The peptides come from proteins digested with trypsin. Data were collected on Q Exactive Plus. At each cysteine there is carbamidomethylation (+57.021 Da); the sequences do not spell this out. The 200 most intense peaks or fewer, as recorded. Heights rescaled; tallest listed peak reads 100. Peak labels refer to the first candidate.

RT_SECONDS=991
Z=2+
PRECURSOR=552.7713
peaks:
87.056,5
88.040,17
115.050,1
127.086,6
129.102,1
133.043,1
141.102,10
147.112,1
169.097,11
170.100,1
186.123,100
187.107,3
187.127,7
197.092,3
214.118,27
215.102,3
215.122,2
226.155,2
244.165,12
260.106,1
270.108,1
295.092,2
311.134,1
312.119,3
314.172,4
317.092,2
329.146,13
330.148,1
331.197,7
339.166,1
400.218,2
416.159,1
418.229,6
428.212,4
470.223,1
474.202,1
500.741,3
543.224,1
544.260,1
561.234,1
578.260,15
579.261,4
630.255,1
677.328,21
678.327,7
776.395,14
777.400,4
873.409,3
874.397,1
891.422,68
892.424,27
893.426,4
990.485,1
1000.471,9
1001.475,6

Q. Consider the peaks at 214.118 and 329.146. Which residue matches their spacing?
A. It works out to 115.028, which fits aspartate (D) (residue mass 115.027).

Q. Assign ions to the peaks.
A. 147.11 is y1, 244.17 is y2, 331.20 is y3, 418.23 is y4, 578.26 is y5, 677.33 is y6, 339.17 is y6^2+, 776.40 is y7, 891.42 is y8, 990.49 is y9, 214.12 is b2, 329.15 is b3, 428.21 is b4, 129.10 is y1-H2O, 226.16 is y2-H2O, 314.17 is y3-NH3, 400.22 is y4-H2O, 561.23 is y5-NH3, 873.41 is y8-H2O, 874.40 is y8-NH3, 197.09 is b2-NH3, 311.13 is b3-H2O, 312.12 is b3-NH3, 87.06 is a1, 186.12 is a2, 544.26 is prec-NH3^2+, 187.11 is int VD-CO, 215.10 is int VD, 260.11 is int VC, 474.20 is int DVVC, 88.04 is Imm-D, 133.04 is Imm-C(cam), 187.13 is a2 13C, 215.12 is b2 13C, 330.15 is b3 13C, 579.26 is y5 13C, 678.33 is y6 13C, 777.40 is y7 13C, 892.42 is y8 13C, 893.43 is y8 13C2

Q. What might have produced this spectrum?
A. NVDVVCSSPK
How sure: 0.99
Could also be: nothing close

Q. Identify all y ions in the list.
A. y1, y2, y3, y4, y5, y6, y7, y8 and y9.